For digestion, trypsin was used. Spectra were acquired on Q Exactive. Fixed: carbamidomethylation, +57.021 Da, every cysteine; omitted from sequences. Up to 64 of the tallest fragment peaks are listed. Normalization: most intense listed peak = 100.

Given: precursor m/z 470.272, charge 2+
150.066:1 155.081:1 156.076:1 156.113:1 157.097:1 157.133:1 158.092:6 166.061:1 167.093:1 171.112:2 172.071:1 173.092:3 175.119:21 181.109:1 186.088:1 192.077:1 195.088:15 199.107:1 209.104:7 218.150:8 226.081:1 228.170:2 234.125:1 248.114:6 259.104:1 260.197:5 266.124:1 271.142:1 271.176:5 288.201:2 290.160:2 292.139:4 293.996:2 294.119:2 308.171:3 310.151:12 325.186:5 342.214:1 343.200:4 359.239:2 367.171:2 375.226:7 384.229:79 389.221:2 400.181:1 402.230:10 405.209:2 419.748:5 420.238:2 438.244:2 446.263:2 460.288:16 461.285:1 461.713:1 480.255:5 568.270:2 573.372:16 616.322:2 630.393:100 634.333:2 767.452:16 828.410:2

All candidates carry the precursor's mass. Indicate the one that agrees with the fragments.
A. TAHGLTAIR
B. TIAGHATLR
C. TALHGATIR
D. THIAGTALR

A. Ion types: b and y; matched: 13 for A, 6 for B, 8 for C and 6 for D.

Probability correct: 0.99
Ion assignments:
- 155.081: b2-H2O
- 158.092: y1-NH3
- 167.093: internal HG-CO
- 171.112: internal GL
- 173.092: b2
- 175.119: y1
- 181.109: internal AH-CO
- 195.088: internal HG
- 209.104: internal AH
- 266.124: internal AHG
- 271.176: y2-NH3
- 288.201: y2
- 292.139: b3-H2O
- 308.171: internal HGL
- 310.151: b3
- 342.214: y3-NH3
- 343.200: internal GLTA
- 359.239: y3
- 367.171: b4
- 375.226: y7-H2O^2+
- 384.229: y7^2+
- 419.748: y8^2+
- 460.288: y4
- 480.255: b5
- 573.372: y5
- 630.393: y6
- 634.333: b7-H2O
- 767.452: y7